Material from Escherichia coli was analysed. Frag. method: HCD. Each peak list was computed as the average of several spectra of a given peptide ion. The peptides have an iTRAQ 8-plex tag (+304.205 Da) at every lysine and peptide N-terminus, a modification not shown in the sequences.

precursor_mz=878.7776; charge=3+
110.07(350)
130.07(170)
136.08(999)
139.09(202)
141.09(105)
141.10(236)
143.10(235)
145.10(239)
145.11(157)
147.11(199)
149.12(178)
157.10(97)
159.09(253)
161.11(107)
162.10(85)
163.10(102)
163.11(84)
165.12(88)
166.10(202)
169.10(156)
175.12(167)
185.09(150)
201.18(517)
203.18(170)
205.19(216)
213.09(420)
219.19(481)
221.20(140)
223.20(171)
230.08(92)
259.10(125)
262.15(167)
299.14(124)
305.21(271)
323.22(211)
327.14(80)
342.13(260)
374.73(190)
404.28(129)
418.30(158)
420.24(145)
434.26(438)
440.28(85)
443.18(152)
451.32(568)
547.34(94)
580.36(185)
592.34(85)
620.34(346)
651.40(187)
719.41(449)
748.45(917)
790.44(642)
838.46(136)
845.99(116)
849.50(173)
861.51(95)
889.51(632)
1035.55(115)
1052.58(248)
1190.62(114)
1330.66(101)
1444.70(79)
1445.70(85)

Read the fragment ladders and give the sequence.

In neutral form, the 3+ precursor at m/z 878.7776 has a mass of 2633.311 Da.

y ladder, read from the C-terminal end, beginning with water plus a proton (19.018):
y1 451.32: +432.30 = K(+304.21)
y2 580.36: +129.04 = E
y3 651.40: +71.04 = A
y4 748.45: +97.05 = P
y5 849.50: +101.05 = T
y ion 1190.62: +341.12 = an unread stretch
Between the last y ion and the whole peptide (MH+): 1443.70 = an unread stretch

b series, N-terminal residue first, counted from a proton (1.007):
b1 434.26: +433.25 = E with the terminal +304.21
b2 620.34: +186.08 = W
b3 719.41: +99.07 = V
b4 790.44: +71.03 = A
b5 889.51: +99.07 = V
b6 1052.58: +163.07 = Y
b8 1330.66: +278.08 = a mass that would fit D + Y, or M + M(+15.99)
b9 1444.70: +114.04 = N

Result: EWVAVY<278.08>N<341.12>TPAEK, incomplete where a mass is shown.

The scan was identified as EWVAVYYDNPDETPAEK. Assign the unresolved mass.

YD accounts for the 278.08 gap (calc. 278.090).
PDE accounts for the 341.12 gap (calc. 341.122).
Whole peptide: calculated 2633.311 Da, measured 2633.311.

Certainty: 0.99
Annotation: 136.08: imm(Y) | 141.10: PA-CO internal | 159.09: imm(W) | 169.10: PA internal | 185.09: PD-CO internal | 213.09: PD internal | 230.08: DN internal | 299.14: YY-CO internal | 305.21: whole tag | 327.14: YY internal | 342.13: PDE internal | 374.73: y4 2+ | 434.26: b1 | 443.18: PDET internal | 451.32: y1 | 580.36: y2 | 592.34: a2 | 620.34: b2 | 651.40: y3 | 719.41: b3 | 748.45: y4 | 790.44: b4 | 849.50: y5 | 861.51: a5 | 889.51: b5 | 1052.58: b6 | 1190.62: y8 | 1330.66: b8 | 1444.70: b9 | 1445.70: b9 isotope